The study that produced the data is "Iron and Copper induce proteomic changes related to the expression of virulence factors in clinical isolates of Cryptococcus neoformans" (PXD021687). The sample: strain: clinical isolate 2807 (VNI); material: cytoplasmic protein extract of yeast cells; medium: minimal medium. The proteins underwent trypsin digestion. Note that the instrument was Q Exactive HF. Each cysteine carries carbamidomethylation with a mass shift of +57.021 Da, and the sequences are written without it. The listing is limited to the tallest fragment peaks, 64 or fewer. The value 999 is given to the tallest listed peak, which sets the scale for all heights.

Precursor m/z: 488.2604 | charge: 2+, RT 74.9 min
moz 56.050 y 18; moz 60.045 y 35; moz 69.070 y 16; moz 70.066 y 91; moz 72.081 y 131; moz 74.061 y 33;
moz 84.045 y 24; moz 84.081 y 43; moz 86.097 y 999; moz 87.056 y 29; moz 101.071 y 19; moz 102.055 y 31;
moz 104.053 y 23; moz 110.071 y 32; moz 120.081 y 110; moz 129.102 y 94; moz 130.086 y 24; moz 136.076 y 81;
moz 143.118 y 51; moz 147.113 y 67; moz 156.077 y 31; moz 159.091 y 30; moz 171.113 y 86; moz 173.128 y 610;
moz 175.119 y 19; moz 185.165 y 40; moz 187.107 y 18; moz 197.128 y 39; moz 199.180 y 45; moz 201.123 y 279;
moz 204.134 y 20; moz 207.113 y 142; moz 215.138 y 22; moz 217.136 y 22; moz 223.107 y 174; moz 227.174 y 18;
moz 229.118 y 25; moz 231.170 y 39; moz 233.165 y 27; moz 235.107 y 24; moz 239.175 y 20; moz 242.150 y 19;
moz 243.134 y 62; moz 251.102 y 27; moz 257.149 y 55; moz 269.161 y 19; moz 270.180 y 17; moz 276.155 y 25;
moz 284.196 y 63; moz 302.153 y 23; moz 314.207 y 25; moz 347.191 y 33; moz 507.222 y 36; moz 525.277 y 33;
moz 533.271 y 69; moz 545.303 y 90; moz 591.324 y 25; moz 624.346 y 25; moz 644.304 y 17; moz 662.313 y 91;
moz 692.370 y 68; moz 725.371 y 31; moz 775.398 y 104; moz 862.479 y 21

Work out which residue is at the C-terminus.
That is lysine (K).

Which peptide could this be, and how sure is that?
- SLIEWAEK - firm, 99%

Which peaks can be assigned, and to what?
147.113 is y1, 276.155 is y2, 347.191 is y3, 533.271 is y4, 662.313 is y5, 775.398 is y6, 201.123 is b2, 314.207 is b3, 129.102 is y1-H2O, 130.086 is y1-NH3, 644.304 is y5-H2O, 60.045 is a1, 173.128 is a2, 199.180 is int LI-CO, 215.138 is int IE-CO, 227.174 is int LI, 243.134 is int IE, 84.045 is imm(E-H2O), 84.081 is imm(K-NH3), 86.097 is imm(L/I), 102.055 is imm(E), 159.091 is imm(W)